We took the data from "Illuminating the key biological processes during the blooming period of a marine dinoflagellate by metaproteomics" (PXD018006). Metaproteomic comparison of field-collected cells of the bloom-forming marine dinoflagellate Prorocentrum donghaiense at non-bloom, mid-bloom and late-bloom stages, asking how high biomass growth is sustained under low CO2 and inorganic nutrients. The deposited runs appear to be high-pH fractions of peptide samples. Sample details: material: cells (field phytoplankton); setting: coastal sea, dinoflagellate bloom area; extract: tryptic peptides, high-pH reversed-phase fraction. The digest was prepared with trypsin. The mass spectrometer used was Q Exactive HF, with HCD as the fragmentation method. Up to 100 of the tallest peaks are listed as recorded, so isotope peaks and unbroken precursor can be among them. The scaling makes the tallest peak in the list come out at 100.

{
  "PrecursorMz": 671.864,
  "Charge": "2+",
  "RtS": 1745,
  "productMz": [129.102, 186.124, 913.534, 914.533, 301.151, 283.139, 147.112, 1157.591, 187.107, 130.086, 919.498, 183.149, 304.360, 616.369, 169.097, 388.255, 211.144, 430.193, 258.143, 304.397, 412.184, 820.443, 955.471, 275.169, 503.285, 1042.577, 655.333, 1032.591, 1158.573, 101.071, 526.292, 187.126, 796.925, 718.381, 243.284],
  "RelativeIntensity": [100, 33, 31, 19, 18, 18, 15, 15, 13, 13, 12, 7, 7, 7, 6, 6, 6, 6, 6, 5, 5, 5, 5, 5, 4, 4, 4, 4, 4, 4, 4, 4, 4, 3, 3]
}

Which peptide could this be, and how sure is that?
GKDEPSILDLQK
Reliability: almost certain
Lower-ranked matches: none

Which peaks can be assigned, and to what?
147.112,y1+
275.169,y2+
388.255,y3+
503.285,y4+
616.369,y5+
913.534,y8+
1042.577,y9+
1157.591,y10+
186.124,b2+
301.151,b3+
430.193,b4+
955.471,b9+
129.102,y1-H2O+
130.086,y1-NH3+
258.143,y2-NH3+
169.097,b2-NH3+
283.139,b3-H2O+
412.184,b4-H2O+
101.071,imm Q
187.126,b2+ M+1
914.533,y8+ M+1

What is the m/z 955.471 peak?
Peak m/z 955.471 -> b9+: the first 9 residues (GKDEPSILD), charge 1+.